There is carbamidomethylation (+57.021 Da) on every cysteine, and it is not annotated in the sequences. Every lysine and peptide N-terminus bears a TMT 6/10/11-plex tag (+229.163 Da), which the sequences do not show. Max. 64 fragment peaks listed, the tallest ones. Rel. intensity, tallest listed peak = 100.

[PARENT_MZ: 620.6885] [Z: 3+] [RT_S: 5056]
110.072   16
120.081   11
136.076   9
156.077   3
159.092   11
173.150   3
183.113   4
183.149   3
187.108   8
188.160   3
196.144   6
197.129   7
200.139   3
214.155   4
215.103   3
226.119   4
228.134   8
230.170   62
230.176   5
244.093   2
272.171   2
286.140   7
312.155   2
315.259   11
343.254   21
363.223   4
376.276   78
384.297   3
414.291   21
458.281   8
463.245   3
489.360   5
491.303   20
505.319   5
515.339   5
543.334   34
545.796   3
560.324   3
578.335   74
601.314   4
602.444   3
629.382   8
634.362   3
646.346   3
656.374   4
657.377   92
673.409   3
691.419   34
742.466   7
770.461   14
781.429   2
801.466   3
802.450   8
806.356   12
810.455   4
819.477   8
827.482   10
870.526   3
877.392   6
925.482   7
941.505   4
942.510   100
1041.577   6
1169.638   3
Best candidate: IAENLGDVQISDK [99%]
Calculated mass: 1859.0406 Da
Cleavages seen: 12 of 12
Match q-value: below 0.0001
From protein: Mitochondrial disaggregase (CLPB, Q9H078)
Residues: 521-533
Taxon: Homo sapiens
Neutral mass: 1859.044 Da
What each peak is:
  376.276 y1
  491.303 y2
  578.335 y3
  691.419 y4
  819.477 y5
  545.796 y8^2
  343.254 b1
  414.291 b2
  543.334 b3
  657.377 b4
  770.461 b5
  827.482 b6
  942.510 b7
  1041.577 b8
  1169.638 b9
  560.324 y3-H2O
  673.409 y4-H2O
  801.466 y5-H2O
  802.450 y5-NH3
  810.455 b6-NH3
  925.482 b7-NH3
  315.259 a1
  515.339 a3
  629.382 a4
  742.466 a5
  187.108 internal DV-CO
  200.139 internal NL-CO
  215.103 internal DV
  228.134 internal NL
  244.093 internal EN
  286.140 internal LGD
  230.170 whole tag

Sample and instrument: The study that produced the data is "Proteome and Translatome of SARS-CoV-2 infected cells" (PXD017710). Sample from Homo sapiens. Experimental condition: run type: fraction series; material: cells; fraction: 3. Proteolytic enzyme: trypsin. The fragmentation method was HCD, and the measurements were made on Q Exactive HF.